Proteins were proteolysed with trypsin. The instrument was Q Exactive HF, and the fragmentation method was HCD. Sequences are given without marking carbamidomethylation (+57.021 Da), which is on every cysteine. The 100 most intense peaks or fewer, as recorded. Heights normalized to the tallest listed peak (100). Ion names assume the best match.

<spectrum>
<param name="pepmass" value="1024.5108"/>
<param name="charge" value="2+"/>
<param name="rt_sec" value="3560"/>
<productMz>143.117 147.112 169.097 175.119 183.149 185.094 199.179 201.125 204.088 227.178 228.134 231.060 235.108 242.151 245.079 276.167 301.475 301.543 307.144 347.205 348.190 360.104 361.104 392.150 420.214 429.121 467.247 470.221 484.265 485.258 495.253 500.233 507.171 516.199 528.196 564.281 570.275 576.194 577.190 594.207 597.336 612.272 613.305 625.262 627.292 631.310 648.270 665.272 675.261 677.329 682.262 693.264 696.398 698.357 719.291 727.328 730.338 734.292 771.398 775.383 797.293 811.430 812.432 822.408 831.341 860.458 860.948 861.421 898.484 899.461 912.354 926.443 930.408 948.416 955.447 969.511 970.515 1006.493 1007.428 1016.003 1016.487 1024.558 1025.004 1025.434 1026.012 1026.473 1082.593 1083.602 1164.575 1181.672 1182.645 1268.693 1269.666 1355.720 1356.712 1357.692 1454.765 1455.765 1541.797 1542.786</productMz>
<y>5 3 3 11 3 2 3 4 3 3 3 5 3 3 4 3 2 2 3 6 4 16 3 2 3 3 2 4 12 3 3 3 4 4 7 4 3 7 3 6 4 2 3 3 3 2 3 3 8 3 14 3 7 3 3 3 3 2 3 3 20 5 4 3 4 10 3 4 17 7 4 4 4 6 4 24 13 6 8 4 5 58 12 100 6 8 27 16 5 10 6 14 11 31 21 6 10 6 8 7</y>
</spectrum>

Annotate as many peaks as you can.
y1 +R: 175.119
y2 +T: 276.167
y3 +A: 347.205
y4 +H: 484.265
y5 +I: 597.336
y7 +DV: 811.430
y8 +S: 898.484
y9 +A: 969.511
y9(2+): 485.258
y10 +L: 1082.593
y11 +V: 1181.672
y12 +S: 1268.693
y13 +S: 1355.720
y15 +SV: 1541.797
b2 +DD: 231.060
b3 +E: 360.104
b4 +F: 507.171
b5 +S: 594.207
b6 +V: 693.264
b5-H2O: 576.194
b6-H2O: 675.261
parent-NH3(2+): 1016.003
int(FS): 235.108
int(DE): 245.079
b3+i: 361.104
y7+i: 812.432
y9+i: 970.515
y10+i: 1083.602
y13+i: 1356.712

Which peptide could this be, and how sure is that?
DDEFSVSSVLASDVIHATR (prob. 99%)